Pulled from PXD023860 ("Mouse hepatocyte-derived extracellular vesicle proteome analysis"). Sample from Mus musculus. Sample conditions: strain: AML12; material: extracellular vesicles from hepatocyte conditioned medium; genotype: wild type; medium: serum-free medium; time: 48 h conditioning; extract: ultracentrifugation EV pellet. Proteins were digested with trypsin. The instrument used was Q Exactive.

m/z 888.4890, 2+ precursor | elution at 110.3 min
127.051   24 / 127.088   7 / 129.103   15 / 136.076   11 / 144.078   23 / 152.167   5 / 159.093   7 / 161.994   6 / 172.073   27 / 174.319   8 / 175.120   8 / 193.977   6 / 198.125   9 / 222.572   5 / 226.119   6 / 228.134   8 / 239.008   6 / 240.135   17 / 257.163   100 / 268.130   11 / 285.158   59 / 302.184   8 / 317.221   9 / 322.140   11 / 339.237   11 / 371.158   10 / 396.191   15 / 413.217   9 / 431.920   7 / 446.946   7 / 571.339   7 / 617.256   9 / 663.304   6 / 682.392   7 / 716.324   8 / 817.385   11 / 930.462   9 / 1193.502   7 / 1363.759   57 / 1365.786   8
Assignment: (+57.02)-NLQPGSEYTVTLVAVK (very low, 35%); alternatively something unlisted (medium, 65%)
Observed mass: 1774.963 Da
What each peak is: y3 = 317.22; y13 = 1363.76; b1 = 172.07; b2 = 285.16; b3 = 413.22; y1-H2O = 129.10; b2-NH3 = 268.13; b3-NH3 = 396.19; a1 = 144.08; a2 = 257.16; QP-CO internal = 198.13; QP internal = 226.12; PGSE internal = 371.16; imm(Y) = 136.08